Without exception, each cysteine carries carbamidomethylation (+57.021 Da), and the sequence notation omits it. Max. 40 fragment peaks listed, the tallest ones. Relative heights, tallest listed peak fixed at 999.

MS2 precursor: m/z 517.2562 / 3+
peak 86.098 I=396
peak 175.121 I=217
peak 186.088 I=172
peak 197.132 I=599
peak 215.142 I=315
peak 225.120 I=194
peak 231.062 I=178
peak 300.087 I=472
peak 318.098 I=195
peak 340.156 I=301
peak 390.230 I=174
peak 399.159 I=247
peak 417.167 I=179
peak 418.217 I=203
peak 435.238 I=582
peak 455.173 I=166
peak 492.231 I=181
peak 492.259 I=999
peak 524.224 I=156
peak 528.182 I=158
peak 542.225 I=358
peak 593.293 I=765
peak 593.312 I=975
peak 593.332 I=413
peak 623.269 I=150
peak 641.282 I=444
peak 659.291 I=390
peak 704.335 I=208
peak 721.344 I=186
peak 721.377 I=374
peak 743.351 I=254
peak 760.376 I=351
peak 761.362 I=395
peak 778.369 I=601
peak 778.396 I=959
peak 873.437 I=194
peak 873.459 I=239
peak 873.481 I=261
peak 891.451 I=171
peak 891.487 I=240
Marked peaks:
492.259 y4
593.312 y5
778.396 y7
435.238 y3
300.087 DDS-H2O internal
641.282 b6-H2O
86.098 immonium L/I
761.362 y7-NH3
659.291 b6
721.377 y6
760.376 y7-H2O
215.142 a2
340.156 b3-H2O
873.459 y8-H2O
175.121 y1
704.335 y6-NH3
418.217 y3-NH3
318.098 DDS internal
225.120 b2-H2O
417.167 DDSV internal
231.062 DD internal
186.088 GQ internal
891.451 y8
455.173 b4-H2O
Likeliest peptide: EIDDSVLGQTGPYR
Posterior probability: 99%
PTMs: none | Elemental formula: C66H104N18O25 | Calculated monoisotopic mass: 1548.7420 Da | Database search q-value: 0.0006 | Source protein: Mitochondrial import inner membrane translocase subunit TIM44 (TIMM44, O43615) | Residues: 189-202 | Observed mass: 1548.747 Da | Order not shown by the fragments: E1-V6, P12-Y13

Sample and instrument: The sample was prepared from Homo sapiens. Sample conditions: strain: 585A1 induced pluripotent stem cell line; material: cells. Digestion of the proteins employed trypsin. Which instrument? TripleTOF 5600.